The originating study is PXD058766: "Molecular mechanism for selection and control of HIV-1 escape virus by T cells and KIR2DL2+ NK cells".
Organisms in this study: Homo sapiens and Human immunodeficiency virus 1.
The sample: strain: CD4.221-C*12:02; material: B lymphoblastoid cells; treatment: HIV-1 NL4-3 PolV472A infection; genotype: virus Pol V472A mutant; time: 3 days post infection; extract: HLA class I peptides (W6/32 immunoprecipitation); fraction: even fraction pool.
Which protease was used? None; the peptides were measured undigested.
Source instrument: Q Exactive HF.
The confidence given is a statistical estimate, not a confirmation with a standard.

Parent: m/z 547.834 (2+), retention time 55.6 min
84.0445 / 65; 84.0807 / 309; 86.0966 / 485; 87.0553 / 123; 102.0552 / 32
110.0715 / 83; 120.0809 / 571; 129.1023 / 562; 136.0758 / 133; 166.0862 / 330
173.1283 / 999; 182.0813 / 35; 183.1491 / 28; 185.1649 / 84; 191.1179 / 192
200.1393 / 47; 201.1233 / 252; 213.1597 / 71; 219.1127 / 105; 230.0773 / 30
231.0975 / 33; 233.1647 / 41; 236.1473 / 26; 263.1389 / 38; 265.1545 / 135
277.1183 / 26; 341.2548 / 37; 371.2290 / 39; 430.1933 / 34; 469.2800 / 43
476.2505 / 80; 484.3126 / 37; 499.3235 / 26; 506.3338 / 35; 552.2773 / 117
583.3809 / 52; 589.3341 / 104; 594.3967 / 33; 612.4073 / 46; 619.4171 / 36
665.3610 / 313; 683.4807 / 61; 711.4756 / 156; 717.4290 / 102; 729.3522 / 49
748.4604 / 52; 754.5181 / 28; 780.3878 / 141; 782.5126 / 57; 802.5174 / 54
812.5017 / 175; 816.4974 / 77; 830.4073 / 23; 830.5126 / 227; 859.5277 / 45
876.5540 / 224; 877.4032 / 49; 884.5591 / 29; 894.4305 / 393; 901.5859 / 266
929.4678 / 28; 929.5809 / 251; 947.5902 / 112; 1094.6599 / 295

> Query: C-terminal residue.
F (phenylalanine).

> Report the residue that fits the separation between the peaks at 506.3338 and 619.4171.
It works out to 113.0833, which fits leucine or isoleucine (L/I) (residue mass 113.0841).

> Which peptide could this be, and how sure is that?
FAKELKLVF
P(correct): 0.99

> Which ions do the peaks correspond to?
166.0862,y1
265.1545,y2
506.3338,y4
619.4171,y5
748.4604,y6
876.5540,y7
947.5902,y8
219.1127,b2
476.2505,b4
589.3341,b5
717.4290,b6
830.5126,b7
929.5809,b8
859.5277,y7-NH3
812.5017,b7-H2O
191.1179,a2
802.5174,a7
901.5859,a8
1094.6599,p
341.2548,internal-KLV
371.2290,internal-KEL
484.3126,internal-ELKL
499.3235,internal-KELK
84.0445,E-H2O immonium
84.0807,K-NH3 immonium
86.0966,L/I immonium
102.0552,E immonium
120.0809,F immonium
Probably co-isolated: SLNDIRTEF [z=2] - b2 201.1233, b4 430.1933, y4 552.2773, y5 665.3610, y6 780.3878, y7 894.4305, b8 929.4678